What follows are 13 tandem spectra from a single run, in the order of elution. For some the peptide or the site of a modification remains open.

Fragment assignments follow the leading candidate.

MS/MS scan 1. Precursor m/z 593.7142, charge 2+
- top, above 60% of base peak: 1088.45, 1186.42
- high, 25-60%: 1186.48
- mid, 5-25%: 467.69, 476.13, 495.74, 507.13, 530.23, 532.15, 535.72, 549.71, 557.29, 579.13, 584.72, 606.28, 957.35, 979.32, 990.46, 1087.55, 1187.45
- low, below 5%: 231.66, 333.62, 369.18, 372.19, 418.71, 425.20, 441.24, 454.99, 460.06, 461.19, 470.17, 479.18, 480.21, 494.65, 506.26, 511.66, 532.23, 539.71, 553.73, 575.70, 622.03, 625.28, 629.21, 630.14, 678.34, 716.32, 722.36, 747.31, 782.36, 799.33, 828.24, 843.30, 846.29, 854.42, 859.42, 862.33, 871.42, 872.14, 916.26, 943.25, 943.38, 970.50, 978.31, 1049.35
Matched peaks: y8 = 978.31; y9 +A = 1049.35; b9-H2O(2+) = 511.66; parent = 1186.42
Likeliest peptide: HAEPS(ph)SS(ph)PSK
Confidence: 0.15
Alternatives: HAEPSSS(ph)PS(ph)K (prob. 0.10); HAEPS(ph)SSPS(ph)K (prob. 0.10); HAEPSS(ph)S(ph)PSK (prob. 0.10)
Too few site-determining ions to place the modification firmly.

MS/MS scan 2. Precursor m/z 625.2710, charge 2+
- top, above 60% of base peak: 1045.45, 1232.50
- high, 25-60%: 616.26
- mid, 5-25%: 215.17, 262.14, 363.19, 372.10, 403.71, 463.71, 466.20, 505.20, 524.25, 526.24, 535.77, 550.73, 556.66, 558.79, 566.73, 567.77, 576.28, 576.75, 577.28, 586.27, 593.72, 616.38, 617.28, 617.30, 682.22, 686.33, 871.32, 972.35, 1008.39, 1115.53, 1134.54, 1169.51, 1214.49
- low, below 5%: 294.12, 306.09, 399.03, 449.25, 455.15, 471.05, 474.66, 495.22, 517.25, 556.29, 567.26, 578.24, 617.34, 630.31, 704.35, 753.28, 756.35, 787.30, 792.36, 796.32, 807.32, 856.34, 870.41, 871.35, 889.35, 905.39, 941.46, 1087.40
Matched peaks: y6 = 617.30; y8 +SS(ph) = 871.32; y9 +H = 1008.39; b7 = 787.30; y7-H3PO4 = 686.33; parent-H3PO4(2+) = 576.28; parent-H2O(2+) = 616.26
Likeliest peptide: QLHSS(ph)PGNSSR
Confidence: 0.65
Alternatives: QLHS(ph)SPGNSSR (prob. 0.20)
Too few site-determining ions to place the modification firmly.

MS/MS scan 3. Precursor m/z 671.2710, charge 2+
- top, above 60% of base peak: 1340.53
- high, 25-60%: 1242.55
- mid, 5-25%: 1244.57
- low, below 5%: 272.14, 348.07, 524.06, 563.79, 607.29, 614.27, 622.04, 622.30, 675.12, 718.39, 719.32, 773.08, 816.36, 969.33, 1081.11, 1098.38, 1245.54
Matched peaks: y8 = 816.36; b9 = 969.33; b10 +E = 1098.38
Likeliest peptide: RS(ph)SDEDAAGEPK
Confidence: 0.45
Alternatives: RSS(ph)DEDAAGEPK (prob. 0.45)
Too few site-determining ions to place the modification firmly.

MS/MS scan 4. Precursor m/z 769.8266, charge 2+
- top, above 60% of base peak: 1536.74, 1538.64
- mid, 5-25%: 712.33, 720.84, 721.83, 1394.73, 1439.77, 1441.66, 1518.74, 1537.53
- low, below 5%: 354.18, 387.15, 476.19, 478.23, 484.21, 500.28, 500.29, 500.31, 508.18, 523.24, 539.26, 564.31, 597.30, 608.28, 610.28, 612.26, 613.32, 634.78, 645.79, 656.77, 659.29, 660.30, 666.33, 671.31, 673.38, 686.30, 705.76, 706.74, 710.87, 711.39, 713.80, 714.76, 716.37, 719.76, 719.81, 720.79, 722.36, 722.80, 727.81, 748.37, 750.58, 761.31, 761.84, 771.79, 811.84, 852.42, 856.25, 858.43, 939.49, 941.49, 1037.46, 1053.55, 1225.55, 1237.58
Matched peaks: b4 = 476.19; b10 = 1225.55; y7-H3PO4 = 852.42; y11-H3PO4(2+) = 671.31; parent-H3PO4(2+) = 720.84; parent-NH3(2+) = 761.31; parent = 1538.64
Likeliest peptide: VC(cam)SELDNNRHS(ph)K
Confidence: 0.90

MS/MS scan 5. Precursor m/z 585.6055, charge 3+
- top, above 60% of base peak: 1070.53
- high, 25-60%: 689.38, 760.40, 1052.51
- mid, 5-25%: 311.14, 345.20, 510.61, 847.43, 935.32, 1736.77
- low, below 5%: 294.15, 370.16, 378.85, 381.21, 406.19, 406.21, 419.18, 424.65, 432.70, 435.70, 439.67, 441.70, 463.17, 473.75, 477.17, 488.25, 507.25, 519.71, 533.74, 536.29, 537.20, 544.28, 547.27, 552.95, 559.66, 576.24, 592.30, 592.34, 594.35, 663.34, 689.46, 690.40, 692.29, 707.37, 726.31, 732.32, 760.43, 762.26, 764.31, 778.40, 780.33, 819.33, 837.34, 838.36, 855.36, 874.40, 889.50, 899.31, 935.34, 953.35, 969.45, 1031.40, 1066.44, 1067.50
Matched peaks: y5 = 592.34; y6 +P = 689.38; y6(2+) = 345.20; y8 +SL = 889.50; b8 = 953.35; b8(2+) = 477.17; b9 +L = 1066.44; y13-H3PO4(2+) = 707.37; b6-NH3 = 762.26; b7-H2O(2+) = 424.65; b8-H3PO4 = 855.36; b8-H2O = 935.32; parent-H3PO4(3+) = 552.95
Likeliest peptide: ENS(ph)RPDSSLPETSKK
Confidence: 0.55
Alternatives: ENSRPDS(ph)SLPETSKK (prob. 0.30)
Too few site-determining ions to place the modification firmly.

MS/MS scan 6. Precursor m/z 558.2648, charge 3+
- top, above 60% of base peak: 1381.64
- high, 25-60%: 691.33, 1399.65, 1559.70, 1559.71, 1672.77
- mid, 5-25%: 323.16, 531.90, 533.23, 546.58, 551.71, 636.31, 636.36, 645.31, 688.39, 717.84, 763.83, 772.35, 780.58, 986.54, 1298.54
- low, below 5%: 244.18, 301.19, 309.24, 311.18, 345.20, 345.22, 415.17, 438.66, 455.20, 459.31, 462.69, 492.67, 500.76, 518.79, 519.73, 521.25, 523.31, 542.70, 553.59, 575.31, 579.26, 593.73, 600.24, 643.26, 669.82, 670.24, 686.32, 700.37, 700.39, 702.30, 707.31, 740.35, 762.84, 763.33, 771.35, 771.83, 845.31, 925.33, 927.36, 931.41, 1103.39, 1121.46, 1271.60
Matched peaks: y6 = 688.39; y7 +Y(ph) = 931.41; y10 +SRP = 1271.60; y10(2+) = 636.31; y11 +Q = 1399.65; y12 +C(cam) = 1559.70; b5 = 645.31; b5(2+) = 323.16; y11-H2O = 1381.64; y11-H2O(2+) = 691.33; y12-H2O(2+) = 771.35; y12-NH3(2+) = 771.83; parent = 1672.77
Likeliest peptide: LC(cam)QSRPY(ph)ETITPK
Confidence: 0.99

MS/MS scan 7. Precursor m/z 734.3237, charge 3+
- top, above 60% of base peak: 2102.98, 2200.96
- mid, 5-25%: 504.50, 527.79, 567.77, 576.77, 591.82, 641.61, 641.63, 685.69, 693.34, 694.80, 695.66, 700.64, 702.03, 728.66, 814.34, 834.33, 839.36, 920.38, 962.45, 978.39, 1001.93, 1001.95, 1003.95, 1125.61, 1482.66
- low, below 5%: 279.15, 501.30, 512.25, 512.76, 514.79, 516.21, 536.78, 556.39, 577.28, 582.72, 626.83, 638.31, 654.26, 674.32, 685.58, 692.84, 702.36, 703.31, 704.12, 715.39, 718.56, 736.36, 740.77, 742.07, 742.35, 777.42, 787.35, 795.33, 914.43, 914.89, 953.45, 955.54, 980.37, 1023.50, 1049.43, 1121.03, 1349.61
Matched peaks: y7 = 834.33; y9 +GS = 978.39; y10 +A = 1049.43; y13(2+) +PLE = 694.80; y18(2+) = 1001.93; y19(3+) +P = 700.64; b9 = 1023.50; b9(2+) = 512.25; b10(2+) +E = 576.77; b14 = 1482.66; b17(2+) +GC(cam)E = 914.89; y10-H2O(2+) = 516.21; b7-H3PO4 = 715.39; b10-H3PO4(2+) = 527.79; b10-H2O(2+) = 567.77; b11-H3PO4 = 1125.61; b12-H3PO4(2+) = 591.82; b13-H2O = 1349.61; b14-H3PO4(2+) = 692.84; parent-NH3(3+) = 728.66; parent = 2200.96; b14-H3PO4(2+) isotope = 693.34
Likeliest peptide: TPPPRPS(ph)PLEAGSDGC(cam)EEPK
Confidence: 0.65
Alternatives: T(ph)PPPRPSPLEAGSDGC(cam)EEPK (prob. 0.25)
Too few site-determining ions to place the modification firmly.

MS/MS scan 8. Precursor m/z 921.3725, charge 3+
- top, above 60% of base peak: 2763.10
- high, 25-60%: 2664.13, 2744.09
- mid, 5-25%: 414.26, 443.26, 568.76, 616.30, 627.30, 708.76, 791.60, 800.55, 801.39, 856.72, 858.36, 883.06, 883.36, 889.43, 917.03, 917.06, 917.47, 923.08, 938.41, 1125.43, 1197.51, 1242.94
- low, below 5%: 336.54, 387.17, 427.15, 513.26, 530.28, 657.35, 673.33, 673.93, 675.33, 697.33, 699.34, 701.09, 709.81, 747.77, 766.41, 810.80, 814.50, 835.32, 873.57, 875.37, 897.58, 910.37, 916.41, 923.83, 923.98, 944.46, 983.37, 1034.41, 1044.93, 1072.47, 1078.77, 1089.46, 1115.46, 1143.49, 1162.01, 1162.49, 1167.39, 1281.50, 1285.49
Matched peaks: y6 = 616.30; y7 +G = 673.33; y8 +Q = 801.39; y9 +D = 916.41; y22(2+) = 1125.43; b4 = 513.26; b17(2+) = 923.83; y12-H2O = 1143.49; b11-H3PO4(2+) = 568.76; b25-H2O(2+) = 1285.49
Likeliest peptide: RQPMPS(ph)PSEGSLSS(ph)GGMDQGSDAPAR
Confidence: 0.20
Alternatives: RQPMPS(ph)PSEGSLS(ph)SGGMDQGSDAPAR (prob. 0.15); RQPMPSPSEGS(ph)LSS(ph)GGMDQGSDAPAR (prob. 0.05); RQPMPSPS(ph)EGSLSS(ph)GGMDQGSDAPAR (prob. 0.05)
Too few site-determining ions to place the modification firmly.

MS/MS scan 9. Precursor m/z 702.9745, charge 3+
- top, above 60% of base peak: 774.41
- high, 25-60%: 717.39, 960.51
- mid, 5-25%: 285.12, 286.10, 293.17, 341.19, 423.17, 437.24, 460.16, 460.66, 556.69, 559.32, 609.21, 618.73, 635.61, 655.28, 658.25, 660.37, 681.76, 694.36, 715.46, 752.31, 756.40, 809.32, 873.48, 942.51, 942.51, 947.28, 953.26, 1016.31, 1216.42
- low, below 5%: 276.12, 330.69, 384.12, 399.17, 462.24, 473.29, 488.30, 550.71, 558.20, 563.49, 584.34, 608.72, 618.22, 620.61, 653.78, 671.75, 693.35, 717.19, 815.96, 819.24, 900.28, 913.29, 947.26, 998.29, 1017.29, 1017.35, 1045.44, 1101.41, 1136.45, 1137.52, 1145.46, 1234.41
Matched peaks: y5 = 559.32; y6 +T = 660.37; y6(2+) = 330.69; y7 +G = 717.39; y8 +G = 774.41; y9 +V = 873.48; y9(2+) = 437.24; y10 +S = 960.51; b3 +TSS = 276.12; b8 = 947.28; y8-H2O = 756.40; y10-H2O = 942.51; y14-H2O(2+) = 693.35; b9-H2O = 1016.31; b9-NH3 = 1017.29; b11-H3PO4 = 1136.45; b11-H2O = 1216.42
Likeliest peptide: TSSTC(cam)S(ph)NESLSVGGTSVTPR
Confidence: 0.40
Alternatives: TSST(ph)C(cam)SNESLSVGGTSVTPR (prob. 0.20); TSS(ph)TC(cam)SNESLSVGGTSVTPR (prob. 0.10); TS(ph)STC(cam)SNESLSVGGTSVTPR (prob. 0.10)
Too few site-determining ions to place the modification firmly.

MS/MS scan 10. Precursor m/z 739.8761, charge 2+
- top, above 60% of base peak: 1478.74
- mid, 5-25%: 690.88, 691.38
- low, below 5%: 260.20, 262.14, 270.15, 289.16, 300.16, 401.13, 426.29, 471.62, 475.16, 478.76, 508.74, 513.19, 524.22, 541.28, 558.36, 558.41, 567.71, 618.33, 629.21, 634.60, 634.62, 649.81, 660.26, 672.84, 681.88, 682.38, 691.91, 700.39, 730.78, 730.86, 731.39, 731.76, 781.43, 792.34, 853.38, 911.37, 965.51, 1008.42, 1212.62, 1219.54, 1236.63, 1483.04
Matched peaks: y2 +LK = 260.20; y5 +GLQ = 558.36; b4 = 524.22; b7 +PNG = 792.34; b11 = 1219.54; parent-H3PO4(2+) = 690.88; parent-H2O(2+) = 730.86; parent = 1478.74; parent-H3PO4(2+) isotope = 691.38
Likeliest peptide: RSS(ph)LPNGEGLQLK
Confidence: 0.60
Alternatives: RS(ph)SLPNGEGLQLK (prob. 0.30)
Too few site-determining ions to place the modification firmly.

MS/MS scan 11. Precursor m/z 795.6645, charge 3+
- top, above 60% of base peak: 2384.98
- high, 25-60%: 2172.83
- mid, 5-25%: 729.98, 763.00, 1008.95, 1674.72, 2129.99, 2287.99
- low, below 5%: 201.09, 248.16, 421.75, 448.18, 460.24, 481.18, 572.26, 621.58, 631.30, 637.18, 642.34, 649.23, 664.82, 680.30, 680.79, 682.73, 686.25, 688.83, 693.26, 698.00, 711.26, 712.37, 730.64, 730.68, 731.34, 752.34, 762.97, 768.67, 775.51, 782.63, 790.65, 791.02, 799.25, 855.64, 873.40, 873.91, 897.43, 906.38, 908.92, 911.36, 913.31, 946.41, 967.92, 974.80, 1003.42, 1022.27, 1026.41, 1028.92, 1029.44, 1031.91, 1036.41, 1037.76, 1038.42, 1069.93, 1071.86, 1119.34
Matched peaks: y2 +TK = 248.16; y4 +PD = 460.24; y12(2+) = 680.30; y15 +SDI = 1674.72; y18(2+) +DSE = 1003.42; y19 +S(ph) = 2172.83; b6 = 711.26; b8 +SD = 913.31; b9 +I = 1026.41; y12-H3PO4(2+) = 631.30; b6-H2O = 693.26; parent-H3PO4(3+) = 763.00; parent = 2384.98
Likeliest peptide: VIS(ph)DSESDIGGS(ph)DVEFKPDTK
Confidence: 0.80
Alternatives: VISDS(ph)ESDIGGS(ph)DVEFKPDTK (prob. 0.05)
Too few site-determining ions to place the modification firmly.

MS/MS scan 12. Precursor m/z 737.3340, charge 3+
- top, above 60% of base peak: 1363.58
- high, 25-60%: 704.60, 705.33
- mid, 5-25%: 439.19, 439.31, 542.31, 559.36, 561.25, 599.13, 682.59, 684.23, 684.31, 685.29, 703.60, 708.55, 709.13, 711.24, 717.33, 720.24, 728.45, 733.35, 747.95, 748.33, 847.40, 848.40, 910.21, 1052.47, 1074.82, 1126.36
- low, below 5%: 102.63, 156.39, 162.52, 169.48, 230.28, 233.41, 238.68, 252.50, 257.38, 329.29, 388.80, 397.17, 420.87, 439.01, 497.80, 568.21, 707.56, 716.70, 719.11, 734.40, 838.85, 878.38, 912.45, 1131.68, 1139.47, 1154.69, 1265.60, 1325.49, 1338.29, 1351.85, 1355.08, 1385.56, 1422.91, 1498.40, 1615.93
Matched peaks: y12 = 1363.58; b7 = 748.33; b8 +V = 847.40; y12-H3PO4 = 1265.60; y17-H3PO4(2+) = 912.45; b8 isotope = 848.40
Likeliest peptide: NSSQSLMVPQSGS(ph)PEPESIR
Confidence: 0.30
Alternatives: NSSQSLMVPQSGSPEPES(ph)IR (prob. 0.25)
Too few site-determining ions to place the modification firmly.

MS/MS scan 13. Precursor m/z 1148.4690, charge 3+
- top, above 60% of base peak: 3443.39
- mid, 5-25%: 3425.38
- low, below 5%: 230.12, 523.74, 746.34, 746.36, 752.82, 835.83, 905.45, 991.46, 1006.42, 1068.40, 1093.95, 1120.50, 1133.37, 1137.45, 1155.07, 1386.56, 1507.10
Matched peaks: y8 = 746.36; y11 +SSA = 991.46; y12 +E = 1120.50; y17(2+) = 835.83; y22(2+) = 1093.95; b12 = 1386.56; b19(2+) = 1068.40; b10-H3PO4(2+) = 523.74; parent = 3443.39
Likeliest peptide: RGSDAS(ph)DFDLLETQSAC(cam)SDTSESSAAGGQGNSR
Confidence: 0.45
Alternatives: RGS(ph)DASDFDLLETQSAC(cam)SDTSESSAAGGQGNSR (prob. 0.45)
Too few site-determining ions to place the modification firmly.

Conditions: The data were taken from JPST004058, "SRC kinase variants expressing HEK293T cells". In terms of species, the sample is from Homo sapiens. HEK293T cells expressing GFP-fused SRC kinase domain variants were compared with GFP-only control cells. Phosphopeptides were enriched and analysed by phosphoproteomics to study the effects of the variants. Experimental condition: strain: HEK293T; material: cell lysate; extract: TiO2 phosphopeptide enrichment. The enzyme used for digestion was trypsin.